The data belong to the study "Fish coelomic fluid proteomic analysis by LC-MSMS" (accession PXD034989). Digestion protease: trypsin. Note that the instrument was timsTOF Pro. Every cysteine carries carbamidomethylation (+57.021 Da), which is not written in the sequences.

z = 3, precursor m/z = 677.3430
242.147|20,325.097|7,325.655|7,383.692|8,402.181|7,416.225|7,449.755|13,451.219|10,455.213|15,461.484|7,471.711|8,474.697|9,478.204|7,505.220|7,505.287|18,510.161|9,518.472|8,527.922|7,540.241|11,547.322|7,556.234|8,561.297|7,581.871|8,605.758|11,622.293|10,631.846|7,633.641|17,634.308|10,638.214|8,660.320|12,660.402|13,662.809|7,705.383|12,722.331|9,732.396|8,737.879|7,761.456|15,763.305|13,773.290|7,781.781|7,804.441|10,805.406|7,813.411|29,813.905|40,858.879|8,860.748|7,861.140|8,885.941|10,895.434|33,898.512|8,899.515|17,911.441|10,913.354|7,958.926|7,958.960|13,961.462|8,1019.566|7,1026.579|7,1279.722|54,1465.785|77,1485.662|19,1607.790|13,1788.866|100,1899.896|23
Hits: {"LQYCGEGPVQHTLMLVGK": "99%"}
Formula: C89H144N24O26S2 | Calculated mass: 2029.0125 Da | Error: -2.6 ppm | Cleavages seen: 10 of 17 | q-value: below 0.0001 | Neutral mass: 2029.007 Da | Order not shown by the fragments: G5-E6, G7-V9, M14-K18
Peaks accounted for:
| m/z | ion |
|---|---|
| 1788.87 | y16 |
| 1465.79 | y14 |
| 1279.72 | y12 |
| 813.91 | y15++ isotope |
| 813.41 | y15++ |
| 1899.90 | y17-NH3 |
| 242.15 | b2 |
| 505.29 | y9-NH3++ |
| 761.46 | y7 |
| 958.96 | y17++ |
| 1607.79 | y15-H2O |
| 449.76 | y8++ |
| 660.40 | y6 |
| 885.94 | y16-H2O++ |
| 510.16 | int. YCGE |
| 898.51 | y8 |
| 547.32 | y5 |
| 1026.58 | y9 |
| 631.85 | y12-NH3++ |